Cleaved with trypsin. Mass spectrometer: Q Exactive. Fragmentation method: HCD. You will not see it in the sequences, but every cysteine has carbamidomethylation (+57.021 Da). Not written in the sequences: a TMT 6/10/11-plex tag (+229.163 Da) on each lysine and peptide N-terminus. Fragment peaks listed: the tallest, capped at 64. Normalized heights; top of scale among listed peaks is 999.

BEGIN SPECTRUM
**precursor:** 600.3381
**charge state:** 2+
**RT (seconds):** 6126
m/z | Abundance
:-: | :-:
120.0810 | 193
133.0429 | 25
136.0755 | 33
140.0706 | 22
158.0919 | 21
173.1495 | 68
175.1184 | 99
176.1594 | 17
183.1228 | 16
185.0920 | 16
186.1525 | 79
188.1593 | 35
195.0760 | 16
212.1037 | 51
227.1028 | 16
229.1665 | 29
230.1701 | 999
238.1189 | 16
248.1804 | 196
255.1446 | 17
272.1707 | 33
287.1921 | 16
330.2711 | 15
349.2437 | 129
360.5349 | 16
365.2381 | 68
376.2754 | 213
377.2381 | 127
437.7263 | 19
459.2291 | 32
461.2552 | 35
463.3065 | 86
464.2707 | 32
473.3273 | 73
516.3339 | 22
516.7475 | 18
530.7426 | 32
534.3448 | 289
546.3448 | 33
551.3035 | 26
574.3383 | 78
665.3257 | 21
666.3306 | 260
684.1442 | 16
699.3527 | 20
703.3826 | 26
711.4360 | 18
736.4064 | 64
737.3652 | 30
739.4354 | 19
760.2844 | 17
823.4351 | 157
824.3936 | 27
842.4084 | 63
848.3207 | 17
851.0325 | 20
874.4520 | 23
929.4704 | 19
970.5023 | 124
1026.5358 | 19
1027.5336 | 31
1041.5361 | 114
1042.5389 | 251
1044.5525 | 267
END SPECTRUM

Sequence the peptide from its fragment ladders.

The precursor appears at m/z 600.3381 with charge 2+; its neutral mass is 1198.662 Da.

In the y series, reading runs from the C-terminus and begins at water plus a proton (19.018):
y1 376.2754: +357.2576 = K(+229.16)
y2 463.3065: +87.0311 = S
y3 534.3448: +71.0383 = A
y5 736.4064: +202.0616 = perhaps A + M, or D + S (order unknown)
y6 823.4351: +87.0287 = S
Taking the last y ion from MH+ leaves 376.23 = F with the terminal +229.16

The b ladder begins at 1.007 (a proton) and is read from the N-terminus:
b1 377.2381: +376.2308 = F with the terminal +229.16
b2 464.2707: +87.0326 = S
b3 551.3035: +87.0328 = S
b4 666.3306: +115.0271 = D
b5 737.3652: +71.0346 = A
b6 824.3936: +87.0284 = S
Between the last b ion and the whole peptide (MH+ - H2O): 357.26 = K(+229.16)

Calculated mass 1198.660 Da; matched peptide FSSDASK.

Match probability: 0.99
Marked peaks:
m/z 376.28: y1 +K
m/z 463.31: y2 +S
m/z 534.34: y3 +A
m/z 736.41: y5 +SD
m/z 823.44: y6 +S
m/z 377.24: b1 +F
m/z 464.27: b2 +S
m/z 551.30: b3 +S
m/z 666.33: b4 +D
m/z 737.37: b5 +A
m/z 824.39: b6 +S
m/z 516.33: y3-H2O
m/z 349.24: a1
m/z 120.08: imm. F
m/z 230.17: tag ion